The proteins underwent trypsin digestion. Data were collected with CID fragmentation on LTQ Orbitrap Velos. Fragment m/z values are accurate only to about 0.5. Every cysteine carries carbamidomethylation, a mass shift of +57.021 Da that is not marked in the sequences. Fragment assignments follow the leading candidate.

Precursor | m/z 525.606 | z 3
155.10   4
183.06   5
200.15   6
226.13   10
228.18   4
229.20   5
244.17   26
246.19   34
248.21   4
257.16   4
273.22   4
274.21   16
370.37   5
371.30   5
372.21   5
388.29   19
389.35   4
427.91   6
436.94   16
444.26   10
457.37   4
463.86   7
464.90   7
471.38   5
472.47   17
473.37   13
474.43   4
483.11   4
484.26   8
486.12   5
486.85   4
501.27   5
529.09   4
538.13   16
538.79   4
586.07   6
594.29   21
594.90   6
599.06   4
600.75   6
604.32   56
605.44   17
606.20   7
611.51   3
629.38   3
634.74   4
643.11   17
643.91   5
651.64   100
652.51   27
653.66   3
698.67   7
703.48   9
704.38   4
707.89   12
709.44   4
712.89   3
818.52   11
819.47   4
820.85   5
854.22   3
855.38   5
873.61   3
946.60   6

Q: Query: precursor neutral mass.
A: Neutral mass = 3 × (m/z − 1.00728) = 1573.796 Da.

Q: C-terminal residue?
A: K, lysine.

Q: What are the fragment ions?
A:
* 651.64 = y(11)^2
* 604.32 = y(5)
* 246.19 = a(2)
* 244.17 = y(2)
* 594.29 = y(10)^2
* 388.29 = b(3)
* 472.47 = y(12)^3
* 605.44 = y(5) 13C
* 436.94 = b(7)^2
* 274.21 = b(2)
* 538.13 = y(9)^2
* 707.89 = y(12)^2
* 818.52 = y(7)
* 444.26 = y(4)
* 226.13 = y(2)-H2O
* 703.48 = y(6)
* 484.26 = b(4)-NH3
* 946.60 = y(8)
* 501.27 = b(4)
* 704.38 = y(6) 13C
* 389.35 = b(3) 13C
* 819.47 = y(7) 13C
* 629.38 = b(5)

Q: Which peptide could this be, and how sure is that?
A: CLNIKQDVCSLPK (confidence 0.99)

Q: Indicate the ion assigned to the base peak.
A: The signal at m/z 651.64 is annotated y(11)^2: the last 11 residues (NIKQDVCSLPK), charge 2+.

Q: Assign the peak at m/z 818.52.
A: You are looking at y(7) at m/z 818.52, which corresponds to the last 7 residues (DVCSLPK), charge 1+.